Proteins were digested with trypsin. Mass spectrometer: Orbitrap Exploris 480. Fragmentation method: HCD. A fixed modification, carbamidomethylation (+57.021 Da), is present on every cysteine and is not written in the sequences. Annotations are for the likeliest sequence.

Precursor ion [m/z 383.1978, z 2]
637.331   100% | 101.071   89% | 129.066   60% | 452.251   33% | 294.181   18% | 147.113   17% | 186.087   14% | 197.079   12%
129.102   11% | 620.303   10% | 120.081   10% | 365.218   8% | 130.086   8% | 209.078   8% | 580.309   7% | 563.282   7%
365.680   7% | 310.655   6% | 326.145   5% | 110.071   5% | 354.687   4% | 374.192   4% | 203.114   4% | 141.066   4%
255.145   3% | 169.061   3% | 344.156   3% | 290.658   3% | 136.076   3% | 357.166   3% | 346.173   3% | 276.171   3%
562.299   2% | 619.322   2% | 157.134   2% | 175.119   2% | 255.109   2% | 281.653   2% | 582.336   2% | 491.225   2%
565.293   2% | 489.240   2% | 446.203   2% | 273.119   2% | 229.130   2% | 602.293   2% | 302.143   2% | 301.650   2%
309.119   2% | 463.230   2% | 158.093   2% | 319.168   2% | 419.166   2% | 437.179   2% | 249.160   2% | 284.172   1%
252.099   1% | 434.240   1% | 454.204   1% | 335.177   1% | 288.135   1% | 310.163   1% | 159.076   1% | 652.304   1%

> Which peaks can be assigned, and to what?
147.113 y1 +K | 294.181 y2 +F | 365.218 y3 +A | 637.331 y7 | 319.168 y7 2+ | 354.687 y8 2+ +A | 129.066 b2 +GA | 344.156 b5 +ASG | 129.102 y1-H2O | 130.086 y1-NH3 | 276.171 y2-H2O | 619.322 y7-H2O | 620.303 y7-NH3 | 310.163 y7-H2O 2+ | 310.655 y7-NH3 2+ | 346.173 y8-NH3 2+ | 326.145 b5-H2O | 454.204 b7-H2O | 101.071 a2 | 374.192 precursor-H2O 2+ | 141.066 int AS-H2O | 159.076 int AS | 186.087 int GGA | 273.119 int ASGG | 120.081 imm. F

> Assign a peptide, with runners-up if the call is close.
GAASGGAFK
Estimated confidence: 0.99

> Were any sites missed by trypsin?
Missed sites: 0.

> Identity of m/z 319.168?
It is y7 2+ at m/z 319.168: the last 7 residues (ASGGAFK), charge 2+.